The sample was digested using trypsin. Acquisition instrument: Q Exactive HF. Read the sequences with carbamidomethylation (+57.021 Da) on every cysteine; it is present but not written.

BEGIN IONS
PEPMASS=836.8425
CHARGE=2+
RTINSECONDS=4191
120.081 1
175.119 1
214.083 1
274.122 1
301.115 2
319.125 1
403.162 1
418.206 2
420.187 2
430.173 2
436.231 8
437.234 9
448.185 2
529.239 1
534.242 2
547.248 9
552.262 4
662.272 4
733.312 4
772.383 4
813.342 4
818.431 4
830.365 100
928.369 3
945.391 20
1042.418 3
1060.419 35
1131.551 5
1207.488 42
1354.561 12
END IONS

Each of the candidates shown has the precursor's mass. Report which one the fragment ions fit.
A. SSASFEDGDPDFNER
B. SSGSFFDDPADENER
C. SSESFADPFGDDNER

B, peptide SSGSFFDDPADENER. Matched b and y fragment ions: 2 for A, 11 for B and 2 for C.

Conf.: 99%
What each peak is: y1 175.119, y3 418.206, y4 547.248, y5 662.272, y6 733.312, y7 830.365, y8 945.391, y9 1060.419, y10 1207.488, y11 1354.561, b4 319.125, y4-H2O 529.239, y7-NH3 813.342, y8-NH3 928.369, y9-H2O 1042.418, b3-H2O 214.083, b4-H2O 301.115, b5-H2O 448.185, immonium F 120.081